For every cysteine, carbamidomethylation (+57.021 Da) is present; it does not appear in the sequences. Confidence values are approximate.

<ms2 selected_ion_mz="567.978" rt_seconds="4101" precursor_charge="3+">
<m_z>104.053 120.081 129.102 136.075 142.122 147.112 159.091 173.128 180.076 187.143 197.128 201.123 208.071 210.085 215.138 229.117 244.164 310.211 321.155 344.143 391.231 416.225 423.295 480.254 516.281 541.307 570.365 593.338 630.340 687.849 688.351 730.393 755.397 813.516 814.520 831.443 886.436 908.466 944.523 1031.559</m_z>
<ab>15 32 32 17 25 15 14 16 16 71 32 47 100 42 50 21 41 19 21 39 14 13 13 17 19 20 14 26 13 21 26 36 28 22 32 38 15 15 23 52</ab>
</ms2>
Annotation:
a2 187.143
y9 1031.559
b2 215.138
int. IS 201.123
int. LDD 344.143
y7 831.443
y6 730.393
F immonium 120.081
b2-H2O 197.128
b14-H2O^2+ 755.397
y12^2+ M+1 688.351
y5 593.338
y8 944.523
y12^2+ 687.849
int. LD 229.117
b3-H2O 310.211
y9^2+ 516.281
y4 480.254
int. IS-CO 173.128
y11^2+ 630.340
y7^2+ 416.225
Peptide: ITLDDISLTHLTFGR [0.99]
Modifications: none; Molecular formula: C76H124N20O24; Backbone bonds with an ion: 9 of 14; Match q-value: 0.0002; Protein match: Prohibitin (LOC116295634, A0A6P8HVK6)

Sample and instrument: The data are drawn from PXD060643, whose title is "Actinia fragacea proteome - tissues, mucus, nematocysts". Sampled organism(s): Actinia fragacea. Experimental condition: extract: SDT buffer protein extract, trypsin digest. Digestion of the proteins employed trypsin. Spectra were acquired on Q Exactive HF.